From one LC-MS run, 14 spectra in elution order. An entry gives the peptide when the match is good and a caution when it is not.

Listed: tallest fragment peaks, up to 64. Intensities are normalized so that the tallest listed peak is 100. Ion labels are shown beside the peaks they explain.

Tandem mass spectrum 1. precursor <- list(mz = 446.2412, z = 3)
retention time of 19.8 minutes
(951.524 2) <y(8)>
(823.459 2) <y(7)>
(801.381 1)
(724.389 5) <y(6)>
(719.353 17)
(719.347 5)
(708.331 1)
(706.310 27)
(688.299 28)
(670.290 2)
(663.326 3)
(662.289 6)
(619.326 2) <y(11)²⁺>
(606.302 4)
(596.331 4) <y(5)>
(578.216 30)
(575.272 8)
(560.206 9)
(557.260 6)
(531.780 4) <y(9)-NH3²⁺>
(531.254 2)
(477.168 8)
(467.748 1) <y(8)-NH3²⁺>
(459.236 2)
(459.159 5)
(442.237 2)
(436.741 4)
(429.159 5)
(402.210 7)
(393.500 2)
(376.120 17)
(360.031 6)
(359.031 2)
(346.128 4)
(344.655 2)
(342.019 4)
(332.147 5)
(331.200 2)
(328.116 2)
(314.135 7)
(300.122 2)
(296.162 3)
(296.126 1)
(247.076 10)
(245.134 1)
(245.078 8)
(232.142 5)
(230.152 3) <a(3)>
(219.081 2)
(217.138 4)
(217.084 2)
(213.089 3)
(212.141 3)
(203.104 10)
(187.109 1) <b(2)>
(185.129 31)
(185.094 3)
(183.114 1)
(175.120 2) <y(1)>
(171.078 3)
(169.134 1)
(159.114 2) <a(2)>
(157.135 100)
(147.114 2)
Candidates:
1. VSAQQVQGVH(+57.02)AR - very low, 35%
Measured neutral mass: 1335.702 Da

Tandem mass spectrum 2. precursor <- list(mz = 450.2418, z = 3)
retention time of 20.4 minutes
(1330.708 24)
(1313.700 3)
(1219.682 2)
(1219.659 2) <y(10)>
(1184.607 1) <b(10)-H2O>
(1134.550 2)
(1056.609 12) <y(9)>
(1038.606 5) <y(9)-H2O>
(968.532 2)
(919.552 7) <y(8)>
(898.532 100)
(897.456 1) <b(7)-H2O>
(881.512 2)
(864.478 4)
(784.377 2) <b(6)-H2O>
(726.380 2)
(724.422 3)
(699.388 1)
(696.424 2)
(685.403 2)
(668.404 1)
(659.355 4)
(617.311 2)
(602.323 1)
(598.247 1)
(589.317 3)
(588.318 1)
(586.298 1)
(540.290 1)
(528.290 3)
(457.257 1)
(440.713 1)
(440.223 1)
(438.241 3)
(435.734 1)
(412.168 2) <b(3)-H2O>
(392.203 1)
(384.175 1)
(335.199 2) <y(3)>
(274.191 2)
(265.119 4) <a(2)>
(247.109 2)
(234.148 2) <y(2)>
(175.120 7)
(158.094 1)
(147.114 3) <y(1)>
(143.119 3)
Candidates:
1. EYHTEK(+14.02)LVTSK - medium, 70%
2. EYHTE(+14.02)KLVTSK - very low, 15%
Same sequence; the site is what is uncertain.
Measured neutral mass: 1347.704 Da

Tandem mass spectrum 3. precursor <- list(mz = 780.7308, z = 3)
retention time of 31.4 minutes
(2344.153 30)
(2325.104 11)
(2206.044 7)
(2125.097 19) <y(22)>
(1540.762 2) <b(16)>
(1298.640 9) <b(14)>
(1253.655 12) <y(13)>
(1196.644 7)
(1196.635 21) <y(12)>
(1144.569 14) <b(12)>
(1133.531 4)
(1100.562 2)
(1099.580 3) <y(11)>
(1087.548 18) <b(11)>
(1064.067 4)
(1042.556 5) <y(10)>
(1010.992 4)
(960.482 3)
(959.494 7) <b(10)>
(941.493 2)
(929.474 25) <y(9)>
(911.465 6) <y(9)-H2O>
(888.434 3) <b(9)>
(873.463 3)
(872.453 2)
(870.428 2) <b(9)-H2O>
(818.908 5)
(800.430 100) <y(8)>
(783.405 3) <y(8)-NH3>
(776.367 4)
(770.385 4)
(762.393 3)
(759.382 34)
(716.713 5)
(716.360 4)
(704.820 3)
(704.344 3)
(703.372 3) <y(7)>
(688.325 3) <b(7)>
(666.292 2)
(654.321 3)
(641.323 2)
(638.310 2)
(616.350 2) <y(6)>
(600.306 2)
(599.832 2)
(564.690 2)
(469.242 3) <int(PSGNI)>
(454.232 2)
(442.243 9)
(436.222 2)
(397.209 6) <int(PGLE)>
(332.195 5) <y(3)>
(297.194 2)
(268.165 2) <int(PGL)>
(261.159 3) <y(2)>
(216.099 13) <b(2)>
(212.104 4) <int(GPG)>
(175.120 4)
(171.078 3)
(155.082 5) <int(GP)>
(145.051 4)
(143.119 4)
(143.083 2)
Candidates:
1. SQGDASK(+14.02)VTAQGPGLEPSGNIANK - medium, 75%
2. SQGD(+14.02)ASKVTAQGPGLEPSGNIANK - very low, 10%
Same sequence; the site is what is uncertain.
Measured neutral mass: 2339.171 Da

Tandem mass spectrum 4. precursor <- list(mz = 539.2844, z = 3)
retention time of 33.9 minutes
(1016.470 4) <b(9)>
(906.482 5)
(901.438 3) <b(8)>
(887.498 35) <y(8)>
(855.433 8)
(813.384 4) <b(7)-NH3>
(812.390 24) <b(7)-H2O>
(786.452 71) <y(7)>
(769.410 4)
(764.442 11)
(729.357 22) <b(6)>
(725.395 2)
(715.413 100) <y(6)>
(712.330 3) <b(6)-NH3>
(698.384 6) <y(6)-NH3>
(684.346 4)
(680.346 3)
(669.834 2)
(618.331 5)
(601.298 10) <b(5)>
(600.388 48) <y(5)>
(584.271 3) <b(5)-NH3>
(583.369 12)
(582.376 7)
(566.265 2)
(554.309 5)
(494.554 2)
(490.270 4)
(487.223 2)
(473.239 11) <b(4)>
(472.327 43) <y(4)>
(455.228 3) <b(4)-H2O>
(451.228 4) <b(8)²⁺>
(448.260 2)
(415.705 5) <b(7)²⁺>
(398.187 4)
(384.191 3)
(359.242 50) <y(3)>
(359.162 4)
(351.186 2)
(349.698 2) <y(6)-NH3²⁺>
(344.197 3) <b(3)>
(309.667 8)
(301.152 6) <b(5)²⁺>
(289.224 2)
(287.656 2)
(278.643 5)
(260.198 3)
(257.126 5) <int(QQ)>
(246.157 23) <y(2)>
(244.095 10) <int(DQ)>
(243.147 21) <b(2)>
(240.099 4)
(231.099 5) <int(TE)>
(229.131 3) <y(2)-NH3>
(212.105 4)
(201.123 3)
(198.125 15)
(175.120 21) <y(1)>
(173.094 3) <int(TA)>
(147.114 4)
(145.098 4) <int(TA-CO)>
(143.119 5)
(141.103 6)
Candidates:
1. (+57.02)-GKTEQQTADQLLAR - low, 50%
2. GK(+57.02)TEQQTADQLLAR - very low, 20%
Same sequence; the site is what is uncertain.
Measured neutral mass: 1614.831 Da

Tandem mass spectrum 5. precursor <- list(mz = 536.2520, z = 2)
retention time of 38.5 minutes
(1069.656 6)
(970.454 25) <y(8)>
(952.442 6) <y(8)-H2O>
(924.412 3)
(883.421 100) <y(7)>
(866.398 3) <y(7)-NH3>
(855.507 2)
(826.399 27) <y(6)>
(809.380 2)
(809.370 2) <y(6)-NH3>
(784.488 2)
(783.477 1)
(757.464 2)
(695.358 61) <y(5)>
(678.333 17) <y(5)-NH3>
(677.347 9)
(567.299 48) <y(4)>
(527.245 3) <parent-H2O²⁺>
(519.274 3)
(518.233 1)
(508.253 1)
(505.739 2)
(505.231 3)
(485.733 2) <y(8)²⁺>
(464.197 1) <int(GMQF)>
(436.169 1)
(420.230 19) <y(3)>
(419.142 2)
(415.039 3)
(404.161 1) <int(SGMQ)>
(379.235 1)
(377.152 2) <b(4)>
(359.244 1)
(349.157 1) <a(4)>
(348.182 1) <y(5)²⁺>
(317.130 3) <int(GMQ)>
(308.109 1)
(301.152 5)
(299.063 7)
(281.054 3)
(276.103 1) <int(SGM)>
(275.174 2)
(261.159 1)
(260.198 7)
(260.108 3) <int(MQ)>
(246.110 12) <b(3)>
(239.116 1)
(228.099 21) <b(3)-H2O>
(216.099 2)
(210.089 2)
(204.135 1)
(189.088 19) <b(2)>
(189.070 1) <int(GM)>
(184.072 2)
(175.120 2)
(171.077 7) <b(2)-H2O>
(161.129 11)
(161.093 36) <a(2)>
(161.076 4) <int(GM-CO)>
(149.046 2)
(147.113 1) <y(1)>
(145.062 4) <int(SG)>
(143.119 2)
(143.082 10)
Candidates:
1. TSGMQFC(+71.04)VK - medium, 75%
Measured neutral mass: 1070.489 Da

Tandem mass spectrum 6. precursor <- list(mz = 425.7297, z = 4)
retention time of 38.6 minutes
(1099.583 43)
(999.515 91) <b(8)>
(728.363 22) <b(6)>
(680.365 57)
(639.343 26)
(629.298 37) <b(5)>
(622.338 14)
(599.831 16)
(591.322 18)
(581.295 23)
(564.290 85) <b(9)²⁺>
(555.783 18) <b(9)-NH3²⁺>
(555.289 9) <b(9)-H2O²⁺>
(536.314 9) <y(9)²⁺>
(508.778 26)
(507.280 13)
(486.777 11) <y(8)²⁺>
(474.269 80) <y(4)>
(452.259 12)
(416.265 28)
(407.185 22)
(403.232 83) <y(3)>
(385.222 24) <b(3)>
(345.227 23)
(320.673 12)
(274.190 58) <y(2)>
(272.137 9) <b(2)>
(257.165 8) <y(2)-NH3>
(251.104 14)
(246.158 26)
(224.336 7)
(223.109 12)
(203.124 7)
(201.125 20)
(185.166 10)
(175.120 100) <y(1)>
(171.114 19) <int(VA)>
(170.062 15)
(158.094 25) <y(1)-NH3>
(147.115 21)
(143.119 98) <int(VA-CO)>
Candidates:
1. DRLDEVK(+14.02)EQVAEVR - medium, 70%
2. DRLDEVKE(+14.02)QVAEVR - very low, 15%
Same sequence; the site is what is uncertain.
Measured neutral mass: 1698.890 Da

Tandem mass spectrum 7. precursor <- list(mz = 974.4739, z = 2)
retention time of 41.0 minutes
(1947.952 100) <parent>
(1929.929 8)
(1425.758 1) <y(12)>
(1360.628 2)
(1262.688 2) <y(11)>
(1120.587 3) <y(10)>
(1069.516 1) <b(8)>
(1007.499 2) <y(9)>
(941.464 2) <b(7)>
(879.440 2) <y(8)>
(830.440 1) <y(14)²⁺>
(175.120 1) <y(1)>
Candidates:
1. C(+57.02)QSFYK(+14.02)LQGSVTVTC(+57.02)R - low, 40%
Measured neutral mass: 1946.933 Da

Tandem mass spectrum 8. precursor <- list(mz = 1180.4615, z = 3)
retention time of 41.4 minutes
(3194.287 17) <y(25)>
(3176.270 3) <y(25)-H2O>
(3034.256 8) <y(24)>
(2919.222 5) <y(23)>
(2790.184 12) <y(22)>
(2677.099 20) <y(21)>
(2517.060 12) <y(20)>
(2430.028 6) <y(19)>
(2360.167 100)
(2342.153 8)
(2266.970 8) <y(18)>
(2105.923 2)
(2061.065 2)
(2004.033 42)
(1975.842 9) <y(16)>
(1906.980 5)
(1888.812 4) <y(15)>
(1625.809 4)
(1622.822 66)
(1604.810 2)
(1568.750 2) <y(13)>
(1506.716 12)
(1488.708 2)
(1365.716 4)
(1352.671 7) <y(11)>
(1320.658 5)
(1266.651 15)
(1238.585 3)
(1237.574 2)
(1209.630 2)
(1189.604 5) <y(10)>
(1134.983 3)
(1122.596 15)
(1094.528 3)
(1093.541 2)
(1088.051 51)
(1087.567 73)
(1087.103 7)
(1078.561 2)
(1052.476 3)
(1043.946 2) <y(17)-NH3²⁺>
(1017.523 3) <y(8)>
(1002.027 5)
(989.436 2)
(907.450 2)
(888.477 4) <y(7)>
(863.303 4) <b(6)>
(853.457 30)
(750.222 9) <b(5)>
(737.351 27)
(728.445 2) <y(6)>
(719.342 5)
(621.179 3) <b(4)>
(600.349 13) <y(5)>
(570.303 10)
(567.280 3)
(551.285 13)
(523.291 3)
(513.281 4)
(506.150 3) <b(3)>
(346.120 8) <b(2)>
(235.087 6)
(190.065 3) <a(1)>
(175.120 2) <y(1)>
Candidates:
1. (+57.02)-C(+57.02)QC(+57.02)DELC(+57.02)SYYQSC(+57.02)C(+57.02)TDYTAEC(+57.02)KPQVTR - low, 60%
Measured neutral mass: 3538.363 Da

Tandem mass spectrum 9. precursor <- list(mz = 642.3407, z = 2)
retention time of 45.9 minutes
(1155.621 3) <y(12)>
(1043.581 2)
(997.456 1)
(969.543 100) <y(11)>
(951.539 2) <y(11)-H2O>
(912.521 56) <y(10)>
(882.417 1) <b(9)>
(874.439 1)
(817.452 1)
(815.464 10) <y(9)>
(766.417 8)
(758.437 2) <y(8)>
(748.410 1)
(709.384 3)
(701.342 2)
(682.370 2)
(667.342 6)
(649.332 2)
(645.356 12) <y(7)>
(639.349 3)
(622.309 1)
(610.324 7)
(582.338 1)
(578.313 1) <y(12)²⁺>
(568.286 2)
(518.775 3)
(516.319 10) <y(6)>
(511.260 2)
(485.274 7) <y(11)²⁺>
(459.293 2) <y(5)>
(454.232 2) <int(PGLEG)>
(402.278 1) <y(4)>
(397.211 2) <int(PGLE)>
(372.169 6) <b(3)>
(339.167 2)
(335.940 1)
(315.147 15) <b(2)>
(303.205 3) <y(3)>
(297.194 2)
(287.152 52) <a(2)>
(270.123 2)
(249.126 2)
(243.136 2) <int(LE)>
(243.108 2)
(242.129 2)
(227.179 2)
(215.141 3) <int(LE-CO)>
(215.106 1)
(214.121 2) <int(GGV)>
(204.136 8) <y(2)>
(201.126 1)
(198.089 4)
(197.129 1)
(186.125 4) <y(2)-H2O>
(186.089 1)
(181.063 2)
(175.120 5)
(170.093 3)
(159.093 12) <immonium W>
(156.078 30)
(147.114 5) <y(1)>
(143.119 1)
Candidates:
1. (+57.02)-AWGPGLEGGVVGK - medium, 75%
Measured neutral mass: 1282.667 Da

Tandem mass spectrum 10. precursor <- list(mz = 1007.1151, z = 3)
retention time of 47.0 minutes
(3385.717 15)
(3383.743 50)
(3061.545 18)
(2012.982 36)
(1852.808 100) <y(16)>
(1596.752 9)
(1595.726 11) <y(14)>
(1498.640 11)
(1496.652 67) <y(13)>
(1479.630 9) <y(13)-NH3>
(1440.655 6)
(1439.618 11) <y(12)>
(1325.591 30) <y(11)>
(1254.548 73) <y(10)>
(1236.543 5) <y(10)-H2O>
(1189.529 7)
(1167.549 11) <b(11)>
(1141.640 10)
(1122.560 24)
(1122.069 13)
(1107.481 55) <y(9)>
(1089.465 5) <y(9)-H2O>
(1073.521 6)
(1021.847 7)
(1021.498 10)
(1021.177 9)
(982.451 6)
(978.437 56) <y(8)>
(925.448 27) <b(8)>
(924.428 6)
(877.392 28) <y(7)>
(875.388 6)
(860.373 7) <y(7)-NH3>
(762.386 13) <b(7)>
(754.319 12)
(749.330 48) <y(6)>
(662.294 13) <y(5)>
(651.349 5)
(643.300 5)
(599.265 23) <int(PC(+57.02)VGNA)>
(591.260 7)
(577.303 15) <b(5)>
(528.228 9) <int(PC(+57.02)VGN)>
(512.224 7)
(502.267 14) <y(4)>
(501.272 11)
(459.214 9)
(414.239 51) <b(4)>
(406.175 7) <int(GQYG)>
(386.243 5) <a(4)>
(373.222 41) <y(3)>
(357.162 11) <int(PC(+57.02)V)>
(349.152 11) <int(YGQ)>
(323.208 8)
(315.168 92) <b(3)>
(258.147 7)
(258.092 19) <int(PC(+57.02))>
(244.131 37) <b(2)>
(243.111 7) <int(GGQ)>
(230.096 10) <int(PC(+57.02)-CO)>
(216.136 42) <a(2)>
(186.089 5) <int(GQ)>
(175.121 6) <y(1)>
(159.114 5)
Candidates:
1. (+57.02)-SVAVYGQYGGQPC(+57.02)VGNAFETQSC(+57.02)EPTR - medium, 75%
Measured neutral mass: 3018.323 Da

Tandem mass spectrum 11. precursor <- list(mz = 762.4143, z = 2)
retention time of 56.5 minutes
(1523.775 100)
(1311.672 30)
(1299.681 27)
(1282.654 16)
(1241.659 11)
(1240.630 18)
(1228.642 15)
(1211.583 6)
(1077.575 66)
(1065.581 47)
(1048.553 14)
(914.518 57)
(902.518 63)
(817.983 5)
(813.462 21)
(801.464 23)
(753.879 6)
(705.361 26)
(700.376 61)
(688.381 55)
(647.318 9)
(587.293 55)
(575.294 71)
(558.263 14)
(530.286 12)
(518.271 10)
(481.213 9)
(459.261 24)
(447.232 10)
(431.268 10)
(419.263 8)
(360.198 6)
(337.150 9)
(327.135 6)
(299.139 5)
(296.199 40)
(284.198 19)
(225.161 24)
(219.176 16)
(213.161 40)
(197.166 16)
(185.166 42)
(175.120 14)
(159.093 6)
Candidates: unidentified
Measured neutral mass: 1522.814 Da

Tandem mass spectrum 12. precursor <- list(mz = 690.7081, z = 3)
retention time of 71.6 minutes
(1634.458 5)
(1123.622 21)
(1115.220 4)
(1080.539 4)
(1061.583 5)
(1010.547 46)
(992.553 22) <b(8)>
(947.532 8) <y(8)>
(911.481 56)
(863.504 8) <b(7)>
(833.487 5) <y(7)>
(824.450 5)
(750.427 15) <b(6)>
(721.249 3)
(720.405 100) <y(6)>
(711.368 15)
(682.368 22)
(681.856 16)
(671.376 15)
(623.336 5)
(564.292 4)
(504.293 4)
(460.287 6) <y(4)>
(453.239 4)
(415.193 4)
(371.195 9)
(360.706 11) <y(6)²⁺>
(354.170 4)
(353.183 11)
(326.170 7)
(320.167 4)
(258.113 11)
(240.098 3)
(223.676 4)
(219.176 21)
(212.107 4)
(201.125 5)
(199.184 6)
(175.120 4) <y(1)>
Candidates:
1. VFK(+14.02)DVFLEMNIPYSVVR - medium, 70%
2. VFKD(+14.02)VFLEMNIPYSVVR - very low, 10%
Same sequence; the site is what is uncertain.
Measured neutral mass: 2069.102 Da

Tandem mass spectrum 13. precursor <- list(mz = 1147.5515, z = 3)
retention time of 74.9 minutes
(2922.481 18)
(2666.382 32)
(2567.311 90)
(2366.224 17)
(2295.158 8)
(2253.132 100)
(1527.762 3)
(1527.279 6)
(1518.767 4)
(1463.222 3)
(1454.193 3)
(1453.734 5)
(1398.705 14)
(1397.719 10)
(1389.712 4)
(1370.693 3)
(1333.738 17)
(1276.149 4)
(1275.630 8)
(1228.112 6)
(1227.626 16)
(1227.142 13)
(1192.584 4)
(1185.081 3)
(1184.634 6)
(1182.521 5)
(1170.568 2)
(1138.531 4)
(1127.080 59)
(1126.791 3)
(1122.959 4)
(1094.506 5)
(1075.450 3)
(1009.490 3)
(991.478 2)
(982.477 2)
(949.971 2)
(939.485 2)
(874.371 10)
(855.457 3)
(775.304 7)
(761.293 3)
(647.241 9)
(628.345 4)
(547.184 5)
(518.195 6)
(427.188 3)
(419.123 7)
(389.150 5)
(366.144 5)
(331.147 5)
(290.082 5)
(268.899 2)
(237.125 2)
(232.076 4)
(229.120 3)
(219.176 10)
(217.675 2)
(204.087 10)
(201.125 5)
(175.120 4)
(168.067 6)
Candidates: no peptide assigned
Measured neutral mass: 3439.633 Da

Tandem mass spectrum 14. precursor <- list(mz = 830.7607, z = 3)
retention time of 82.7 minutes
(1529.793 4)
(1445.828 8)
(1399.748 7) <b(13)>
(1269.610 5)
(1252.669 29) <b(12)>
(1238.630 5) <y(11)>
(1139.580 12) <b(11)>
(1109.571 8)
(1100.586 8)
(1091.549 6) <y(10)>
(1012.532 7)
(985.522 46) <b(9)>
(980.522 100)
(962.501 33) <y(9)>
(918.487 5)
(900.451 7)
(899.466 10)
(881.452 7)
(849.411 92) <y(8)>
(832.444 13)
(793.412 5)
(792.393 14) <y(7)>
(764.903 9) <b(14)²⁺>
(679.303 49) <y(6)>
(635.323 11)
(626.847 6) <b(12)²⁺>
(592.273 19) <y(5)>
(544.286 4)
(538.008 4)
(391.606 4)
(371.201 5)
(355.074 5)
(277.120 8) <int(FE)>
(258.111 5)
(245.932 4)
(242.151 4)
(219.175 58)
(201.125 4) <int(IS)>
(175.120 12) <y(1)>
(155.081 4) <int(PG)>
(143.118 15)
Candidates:
1. SGFSFGFK(+14.02)IPGIFELGISSQSDR - very low, 35%
Measured neutral mass: 2489.260 Da

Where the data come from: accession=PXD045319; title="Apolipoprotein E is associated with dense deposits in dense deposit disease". Biological source: Homo sapiens. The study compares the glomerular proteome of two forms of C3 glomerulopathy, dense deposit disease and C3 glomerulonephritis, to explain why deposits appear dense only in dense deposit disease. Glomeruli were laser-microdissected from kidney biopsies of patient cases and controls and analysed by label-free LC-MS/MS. Experimental condition: material: laser-microdissected glomeruli (FFPE kidney biopsy); clinical group: dense deposit disease. Proteolytic enzyme: trypsin.